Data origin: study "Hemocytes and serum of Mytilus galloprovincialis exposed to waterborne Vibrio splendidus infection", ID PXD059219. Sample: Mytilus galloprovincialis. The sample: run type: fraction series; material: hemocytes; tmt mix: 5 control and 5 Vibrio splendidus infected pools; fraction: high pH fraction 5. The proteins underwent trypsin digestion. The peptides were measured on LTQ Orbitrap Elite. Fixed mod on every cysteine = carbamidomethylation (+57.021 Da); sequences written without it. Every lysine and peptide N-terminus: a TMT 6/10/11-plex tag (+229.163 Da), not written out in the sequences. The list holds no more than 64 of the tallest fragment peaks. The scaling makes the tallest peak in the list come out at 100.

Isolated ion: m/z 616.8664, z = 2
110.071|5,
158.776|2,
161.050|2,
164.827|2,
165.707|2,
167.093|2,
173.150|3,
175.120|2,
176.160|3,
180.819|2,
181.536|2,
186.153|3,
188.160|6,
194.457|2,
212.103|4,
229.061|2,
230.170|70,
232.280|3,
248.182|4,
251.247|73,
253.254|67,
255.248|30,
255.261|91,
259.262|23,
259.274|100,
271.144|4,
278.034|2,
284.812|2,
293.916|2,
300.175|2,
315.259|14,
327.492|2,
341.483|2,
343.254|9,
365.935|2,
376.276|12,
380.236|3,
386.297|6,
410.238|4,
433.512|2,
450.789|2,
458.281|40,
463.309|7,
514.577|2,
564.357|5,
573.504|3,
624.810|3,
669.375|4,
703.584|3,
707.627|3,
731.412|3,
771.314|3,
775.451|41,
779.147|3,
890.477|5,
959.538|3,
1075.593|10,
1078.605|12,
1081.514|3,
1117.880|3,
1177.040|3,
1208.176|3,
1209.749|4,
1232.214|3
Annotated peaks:
y1 376.276
y2 463.309
y3 564.357
y5 775.451
y6 890.477
b1 343.254
b2 458.281
b4 669.375
a1 315.259
tag ion 230.170
Peptide call: IDPNTSK
ID confidence: 95%
Calculated monoisotopic mass: 1231.7178 Da; Share of listed intensity explained: 28%; Bonds covered: 5 of 6; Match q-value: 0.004; Protein's organism: Mytilus galloprovincialis; Residues the ladder does not order: P3-N4